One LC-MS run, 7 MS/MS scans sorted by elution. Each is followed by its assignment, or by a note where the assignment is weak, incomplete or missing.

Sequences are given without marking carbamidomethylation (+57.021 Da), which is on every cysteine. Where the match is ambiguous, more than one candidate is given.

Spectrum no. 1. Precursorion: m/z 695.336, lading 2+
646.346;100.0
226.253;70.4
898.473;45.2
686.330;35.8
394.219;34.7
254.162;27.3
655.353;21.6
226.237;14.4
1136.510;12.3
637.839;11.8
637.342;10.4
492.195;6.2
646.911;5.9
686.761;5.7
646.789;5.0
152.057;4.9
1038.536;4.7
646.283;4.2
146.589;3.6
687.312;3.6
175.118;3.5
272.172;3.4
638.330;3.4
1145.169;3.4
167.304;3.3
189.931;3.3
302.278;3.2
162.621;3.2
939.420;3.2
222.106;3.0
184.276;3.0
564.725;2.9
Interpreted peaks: 175.118 is y(1) | 254.162 is b(2) | 272.172 is y(2) | 394.219 is b(4)-H3PO4 | 492.195 is b(4) | 646.346 is precursor-H3PO4²⁺ | 686.330 is precursor-H2O²⁺ | 898.473 is y(8) | 1038.536 is y(10)-H3PO4 | 1136.510 is y(10)
Proposed sequence: RPGT(+79.97)PSLNQSPR (fairly high, 85%)
Order not shown by the fragments: R1-P2, G3-T4, P5-S10

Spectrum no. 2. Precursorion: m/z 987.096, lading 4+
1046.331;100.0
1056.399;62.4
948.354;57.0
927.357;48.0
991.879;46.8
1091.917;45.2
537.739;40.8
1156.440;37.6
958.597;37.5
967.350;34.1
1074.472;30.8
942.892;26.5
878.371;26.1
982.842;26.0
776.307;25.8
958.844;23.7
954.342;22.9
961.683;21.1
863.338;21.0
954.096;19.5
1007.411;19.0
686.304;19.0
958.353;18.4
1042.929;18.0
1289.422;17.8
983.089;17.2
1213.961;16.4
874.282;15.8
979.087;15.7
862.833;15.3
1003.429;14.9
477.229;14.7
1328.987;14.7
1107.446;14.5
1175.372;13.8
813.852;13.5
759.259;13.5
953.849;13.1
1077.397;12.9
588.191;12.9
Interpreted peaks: 477.229 is y(4) | 537.739 is b(9)²⁺ | 588.191 is y(10)²⁺ | 686.304 is b(12)²⁺ | 759.259 is y(6) | 776.307 is y(7)-H3PO4 | 813.852 is b(15)-H3PO4²⁺ | 862.833 is b(15)²⁺ | 863.338 is b(15)²⁺ iso1 | 874.282 is y(7) | 878.371 is b(16)-H3PO4²⁺ | 927.357 is b(16)²⁺ | 942.892 is b(17)-H3PO4²⁺ | 948.354 is y(9)-H3PO4 | 967.350 is b(25)³⁺ | 982.842 is precursor-NH3⁴⁺ | 983.089 is precursor-NH3⁴⁺ iso1 | 991.879 is b(17)²⁺ | 1003.429 is b(8) | 1007.411 is b(18)-H3PO4²⁺ | 1042.929 is b(19)-H3PO4²⁺ | 1046.331 is y(9) | 1056.399 is b(18)²⁺ | 1074.472 is b(9) | 1077.397 is y(10)-H3PO4 | 1091.917 is b(19)²⁺ | 1107.446 is b(20)-H3PO4²⁺ | 1156.440 is b(20)²⁺ | 1175.372 is y(10) | 1213.961 is b(21)²⁺ | 1289.422 is y(11) | 1328.987 is b(23)²⁺
Proposed sequence: REEEESKDAPAES(+79.97)DAEEEAEDDDNEGDDS(+79.97)DNESK (medium, 80%); or REEEESKDAPAES(+79.97)DAEEEAEDDDNEGDDSDNES(+79.97)K (very low, 10%)
Positional isomers that this scan does not fully resolve.

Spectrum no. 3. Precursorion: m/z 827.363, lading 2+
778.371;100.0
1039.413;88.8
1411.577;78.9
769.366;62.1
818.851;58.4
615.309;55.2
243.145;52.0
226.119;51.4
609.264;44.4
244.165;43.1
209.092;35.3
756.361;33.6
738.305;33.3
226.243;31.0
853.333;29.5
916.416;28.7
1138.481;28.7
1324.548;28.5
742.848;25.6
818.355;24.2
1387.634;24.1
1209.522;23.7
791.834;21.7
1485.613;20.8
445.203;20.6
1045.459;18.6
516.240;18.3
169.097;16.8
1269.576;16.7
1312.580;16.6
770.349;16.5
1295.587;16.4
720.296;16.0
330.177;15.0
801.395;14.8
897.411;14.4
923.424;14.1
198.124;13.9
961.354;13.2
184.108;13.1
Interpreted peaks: 226.119 is b(2)-NH3 | 243.145 is b(2) | 244.165 is y(2) | 330.177 is b(3) | 445.203 is b(4) | 516.240 is b(5) | 609.264 is y(5) | 615.309 is b(6) | 720.296 is y(6)-H2O | 738.305 is y(6) | 778.371 is precursor-H3PO4²⁺ | 801.395 is b(7) | 818.355 is precursor-H2O²⁺ | 818.851 is precursor-NH3²⁺ | 853.333 is y(7) | 916.416 is b(8) | 1039.413 is y(8) | 1045.459 is b(9) | 1138.481 is y(9) | 1209.522 is y(10) | 1312.580 is b(12)-H3PO4 | 1324.548 is y(11) | 1411.577 is y(12)
Proposed sequence: NKSDAVWDEPTS(+79.97)PK (fairly high, 95%)
Order not shown by the fragments: N1-K2, P10-S12, P13-K14

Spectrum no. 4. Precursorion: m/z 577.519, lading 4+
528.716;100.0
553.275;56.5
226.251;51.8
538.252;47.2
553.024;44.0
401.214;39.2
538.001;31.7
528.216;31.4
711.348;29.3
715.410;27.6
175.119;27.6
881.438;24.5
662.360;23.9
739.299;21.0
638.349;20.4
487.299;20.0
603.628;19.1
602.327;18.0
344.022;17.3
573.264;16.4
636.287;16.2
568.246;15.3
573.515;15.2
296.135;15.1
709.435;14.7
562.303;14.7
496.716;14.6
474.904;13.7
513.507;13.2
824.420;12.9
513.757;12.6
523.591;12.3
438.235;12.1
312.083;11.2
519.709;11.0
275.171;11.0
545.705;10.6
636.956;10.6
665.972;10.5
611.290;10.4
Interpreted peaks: 175.119 is y(1) | 296.135 is b(3) | 401.214 is y(3) | 523.591 is y(12)³⁺ | 538.001 is y(17)⁴⁺ | 538.252 is y(8)-NH3²⁺ | 553.024 is precursor-H3PO4⁴⁺ | 553.275 is precursor-H3PO4⁴⁺ iso1 | 562.303 is y(9)-H3PO4²⁺ | 573.264 is precursor-NH3⁴⁺ | 573.515 is precursor-NH3⁴⁺ iso1 | 611.290 is y(9)²⁺ | 636.287 is b(16)³⁺ | 662.360 is y(11)-H3PO4²⁺ | 711.348 is y(11)²⁺ | 739.299 is b(7)
Proposed sequence: SAHQEDAFSLETRPRT(+79.97)PER (medium, 75%); or SAHQEDAFSLET(+79.97)RPRTPER (very low, 15%)
Positional isomers that this scan does not fully resolve.

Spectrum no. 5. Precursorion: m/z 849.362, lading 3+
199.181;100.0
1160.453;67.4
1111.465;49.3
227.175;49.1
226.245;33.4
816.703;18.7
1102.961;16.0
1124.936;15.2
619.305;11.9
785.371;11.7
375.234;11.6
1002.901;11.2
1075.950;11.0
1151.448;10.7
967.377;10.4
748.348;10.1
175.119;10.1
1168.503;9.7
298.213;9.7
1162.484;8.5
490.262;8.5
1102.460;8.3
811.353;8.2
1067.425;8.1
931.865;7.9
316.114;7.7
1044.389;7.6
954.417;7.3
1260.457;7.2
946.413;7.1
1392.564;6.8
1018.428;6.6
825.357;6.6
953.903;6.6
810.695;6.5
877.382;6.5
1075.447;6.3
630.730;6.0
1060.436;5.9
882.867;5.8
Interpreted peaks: 175.119 is y(1) | 199.181 is a(2) | 227.175 is b(2) | 298.213 is b(3) | 316.114 is int. ADE | 375.234 is y(3) | 490.262 is y(4) | 619.305 is y(5) | 630.730 is y(10)²⁺ | 748.348 is y(6) | 816.703 is precursor-H3PO4³⁺ | 825.357 is y(14)-H3PO4²⁺ | 877.382 is y(7) | 882.867 is y(15)-H3PO4²⁺ | 931.865 is y(15)²⁺ | 946.413 is y(8)-H3PO4 | 953.903 is y(17)-H3PO4²⁺ | 967.377 is y(16)²⁺ | 1002.901 is y(17)²⁺ | 1018.428 is y(18)-H3PO4²⁺ | 1044.389 is y(8) | 1067.425 is y(18)²⁺ | 1075.447 is y(9)-H3PO4 | 1075.950 is y(19)-H3PO4²⁺ | 1111.465 is y(20)-H3PO4²⁺ | 1124.936 is y(19)²⁺ | 1151.448 is y(20)-H2O²⁺ | 1160.453 is y(20)²⁺ | 1162.484 is y(10)-H3PO4 | 1260.457 is y(10) | 1392.564 is y(12)-H3PO4
Proposed sequence: LIADEAADKETESES(+79.97)EEEDSLR (high, 98%)
Order not shown by the fragments: D8-E12, S13-E14, S20-L21

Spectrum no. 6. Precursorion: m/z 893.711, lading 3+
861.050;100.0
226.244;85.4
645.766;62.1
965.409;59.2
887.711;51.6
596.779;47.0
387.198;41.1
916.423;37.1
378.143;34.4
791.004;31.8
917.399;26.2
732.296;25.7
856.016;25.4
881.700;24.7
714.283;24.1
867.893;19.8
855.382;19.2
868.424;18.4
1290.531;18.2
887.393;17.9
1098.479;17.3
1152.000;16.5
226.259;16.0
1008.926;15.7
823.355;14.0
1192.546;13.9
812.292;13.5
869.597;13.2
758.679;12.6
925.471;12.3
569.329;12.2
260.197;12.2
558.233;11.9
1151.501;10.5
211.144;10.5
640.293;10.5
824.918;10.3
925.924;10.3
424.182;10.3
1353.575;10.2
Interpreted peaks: 211.144 is b(2) | 378.143 is b(3) | 387.198 is y(3) | 558.233 is b(5)-H2O | 596.779 is y(11)-H3PO4²⁺ | 640.293 is y(12)-H3PO4²⁺ | 645.766 is y(11)²⁺ | 732.296 is b(7)-H2O | 812.292 is y(7) | 856.016 is y(24)³⁺ | 861.050 is precursor-H3PO4³⁺ | 867.893 is y(17)-H3PO4²⁺ | 887.711 is precursor-H2O³⁺ | 916.423 is y(18)-H3PO4²⁺ | 965.409 is y(18)²⁺ | 1008.926 is y(19)²⁺ | 1151.501 is y(22)²⁺ | 1152.000 is y(22)²⁺ iso1 | 1192.546 is y(11)-H3PO4 | 1290.531 is y(11)
Proposed sequence: IPS(+79.97)PTSSPPPSSSSPPFHGSNS(+79.97)PDR (medium, 80%); or IPS(+79.97)PTSSPPPSSSSPPFHGS(+79.97)NSPDR (very low, 10%)
Positional isomers that this scan does not fully resolve.

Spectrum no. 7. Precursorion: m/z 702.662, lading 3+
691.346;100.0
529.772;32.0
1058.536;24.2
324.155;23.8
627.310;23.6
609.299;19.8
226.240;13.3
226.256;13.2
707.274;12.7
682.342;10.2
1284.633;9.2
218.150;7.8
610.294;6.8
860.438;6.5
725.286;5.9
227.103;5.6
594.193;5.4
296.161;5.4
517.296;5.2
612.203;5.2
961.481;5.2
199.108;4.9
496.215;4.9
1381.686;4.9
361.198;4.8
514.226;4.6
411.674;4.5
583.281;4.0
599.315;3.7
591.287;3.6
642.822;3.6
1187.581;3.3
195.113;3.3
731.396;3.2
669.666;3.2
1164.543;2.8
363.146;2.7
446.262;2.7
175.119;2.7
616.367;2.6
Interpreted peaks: 195.113 is int. PP | 199.108 is int. PT | 218.150 is y(2) | 227.103 is int. PE | 324.155 is int. PPE | 446.262 is y(4) | 514.226 is b(6)-H3PO4 | 517.296 is y(5) | 529.772 is y(10)²⁺ | 594.193 is b(6)-H2O | 612.203 is b(6) | 616.367 is y(6) | 627.310 is b(7)-H3PO4 | 642.822 is y(12)²⁺ | 682.342 is y(13)-H2O²⁺ | 691.346 is y(13)²⁺ | 707.274 is b(7)-H2O | 725.286 is b(7) | 731.396 is y(7) | 860.438 is y(8) | 961.481 is y(9) | 1058.536 is y(10) | 1187.581 is y(11) | 1284.633 is y(12) | 1381.686 is y(13)
Proposed sequence: T(+79.97)ASGNTLPPEPTEDVAVEAK (low, 50%); or TAS(+79.97)GNTLPPEPTEDVAVEAK (low, 50%)
Positional isomers that this scan does not fully resolve.

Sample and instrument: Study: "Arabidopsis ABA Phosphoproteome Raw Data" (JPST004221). organism=Arabidopsis thaliana. Sample conditions: strain: Col-0; genotype: wild type; material: root; treatment: abscisic acid (ABA); dose: 50 µM; time: 0 min; extract: phosphopeptide enrichment (HAMMOC). Cleavage enzyme: trypsin. Mass spectrometer Q Exactive, fragmentation HCD.